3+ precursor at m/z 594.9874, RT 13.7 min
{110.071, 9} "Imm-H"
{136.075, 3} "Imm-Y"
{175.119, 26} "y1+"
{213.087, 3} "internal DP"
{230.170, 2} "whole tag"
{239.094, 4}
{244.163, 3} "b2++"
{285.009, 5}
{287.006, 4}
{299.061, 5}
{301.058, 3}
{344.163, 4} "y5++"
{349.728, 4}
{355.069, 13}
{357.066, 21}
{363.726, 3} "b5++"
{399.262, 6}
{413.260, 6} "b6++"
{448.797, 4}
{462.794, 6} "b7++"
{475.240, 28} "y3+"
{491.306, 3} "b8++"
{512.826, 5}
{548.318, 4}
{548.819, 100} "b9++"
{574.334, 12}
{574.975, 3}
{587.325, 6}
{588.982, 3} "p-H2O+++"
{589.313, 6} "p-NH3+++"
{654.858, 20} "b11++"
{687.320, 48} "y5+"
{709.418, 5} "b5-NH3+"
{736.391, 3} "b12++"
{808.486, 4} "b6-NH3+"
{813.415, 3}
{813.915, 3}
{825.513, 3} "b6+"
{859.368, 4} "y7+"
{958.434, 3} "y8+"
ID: (+229.16)-TRPAAVVGDPDYHR
ID confidence: 99%
Modified residues: a TMT 6/10/11-plex tag on the N-terminus
Monoisotopic mass: 1781.9376 Da
Precursor mass error: +1.6 ppm
Matched intensity: 74%
Backbone bonds with an ion: 9 of 13
Source protein: Formate dehydrogenase (DQK91_10885, A0A6P1ZG33)
Location: 184-197
Stretches of unproven order: T1-R2, P3-A5, P10-D11

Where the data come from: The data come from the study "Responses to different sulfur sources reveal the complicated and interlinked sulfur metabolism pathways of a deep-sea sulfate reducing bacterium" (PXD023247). This sample is of Oceanidesulfovibrio marinus origin. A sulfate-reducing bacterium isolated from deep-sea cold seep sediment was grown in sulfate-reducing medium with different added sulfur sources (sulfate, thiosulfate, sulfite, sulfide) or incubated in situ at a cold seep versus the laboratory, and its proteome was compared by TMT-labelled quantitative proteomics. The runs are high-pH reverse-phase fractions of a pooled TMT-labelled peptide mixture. Conditions of this sample: run type: fraction series; strain: CS1; material: cells. Digestion protease: trypsin. Instrument used: Q Exactive Plus. Fragmentation used: HCD.